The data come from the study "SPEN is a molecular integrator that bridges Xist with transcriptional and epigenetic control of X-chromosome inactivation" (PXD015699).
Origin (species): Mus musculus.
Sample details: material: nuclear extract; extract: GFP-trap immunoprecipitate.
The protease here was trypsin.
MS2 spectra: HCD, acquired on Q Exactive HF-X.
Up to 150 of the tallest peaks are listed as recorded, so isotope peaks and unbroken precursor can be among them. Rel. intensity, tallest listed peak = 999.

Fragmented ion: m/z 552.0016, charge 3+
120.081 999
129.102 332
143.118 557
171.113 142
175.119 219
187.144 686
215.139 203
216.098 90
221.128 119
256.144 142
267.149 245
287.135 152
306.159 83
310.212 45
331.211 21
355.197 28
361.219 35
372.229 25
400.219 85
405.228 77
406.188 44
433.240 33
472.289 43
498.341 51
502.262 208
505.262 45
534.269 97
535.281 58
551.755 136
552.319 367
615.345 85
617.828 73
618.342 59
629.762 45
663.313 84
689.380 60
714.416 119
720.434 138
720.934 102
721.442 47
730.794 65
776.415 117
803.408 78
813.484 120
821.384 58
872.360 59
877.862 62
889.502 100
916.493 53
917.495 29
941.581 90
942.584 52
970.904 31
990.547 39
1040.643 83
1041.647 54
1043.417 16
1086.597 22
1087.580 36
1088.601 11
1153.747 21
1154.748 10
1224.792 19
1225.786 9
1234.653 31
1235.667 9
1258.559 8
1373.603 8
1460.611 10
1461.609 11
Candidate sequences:
1. TLSQAIVKVVIPTER: high, 99%
PTMs: none
Precursor mass error: +0.3 ppm
Matched intensity: 33%
Cleavages seen: 8 of 14
Taxon: Mus musculus
Residues the ladder does not order: T1-L2, S3-I6, P12-E14
Fragment assignments:
y1	175.119
a2	187.144
b2	215.139
y2-NH3	287.135
internal VIP	310.212
internal LSQA	400.219
y4	502.262
y5	615.345
y6	714.416
y13++	720.434
y13++ iso1	720.934
y7	813.484
y8	941.581
y8 iso1	942.584
y9	1040.643
y9 iso1	1041.647